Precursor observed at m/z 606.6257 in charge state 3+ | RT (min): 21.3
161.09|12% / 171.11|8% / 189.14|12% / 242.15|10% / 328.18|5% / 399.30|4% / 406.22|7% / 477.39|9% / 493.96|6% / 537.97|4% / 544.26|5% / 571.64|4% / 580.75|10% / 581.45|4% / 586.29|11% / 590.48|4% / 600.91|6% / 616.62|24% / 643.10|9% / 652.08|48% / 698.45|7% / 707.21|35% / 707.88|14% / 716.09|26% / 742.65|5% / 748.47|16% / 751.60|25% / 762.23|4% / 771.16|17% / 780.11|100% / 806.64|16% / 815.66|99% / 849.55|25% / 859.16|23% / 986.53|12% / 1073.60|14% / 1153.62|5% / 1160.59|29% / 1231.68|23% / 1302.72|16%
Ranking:
* TSAGAQAASSHTGTLAGSDK | very high, 99%
Modifications: none
Molecular formula: C72H120N24O31
Share of listed intensity explained: 91%
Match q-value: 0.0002
Observed mass: 1816.855 Da
Order not fixed by the main ion series: G13-T14, G17-K20
Labelled peaks: 161.09 = a2; 171.11 = b2-H2O; 189.14 = b2; 242.15 = b3-H2O; 406.22 = y4; 477.39 = y5; 493.96 = y10++; 544.26 = y18+++; 580.75 = y12++; 590.48 = y6; 600.91 = precursor-H2O+++; 616.62 = y13++; 643.10 = y14-H2O++; 652.08 = y14++; 707.21 = b16++; 716.09 = y15++; 742.65 = y16-H2O++; 748.47 = y8; 751.60 = y16++; 771.16 = y17-H2O++; 780.11 = y17++; 806.64 = y18-H2O++; 815.66 = y18++; 849.55 = y9; 859.16 = y19++; 986.53 = y10; 1073.60 = y11; 1160.59 = y12; 1231.68 = y13; 1302.72 = y14

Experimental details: The sample: run type: fraction series; organism: Candidatus Nanohaloarchaeum antarcticus with Halorubrum lacusprofundi (enrichment co-culture); material: cells (whole cell protein extract); extract: SDS-PAGE gel slice, in-gel trypsin digest; fraction: gel slice 95-175 kDa. The protease used was trypsin. Run on Orbitrap Fusion Lumos. MS2 resolution: low (0.5 m/z tolerance).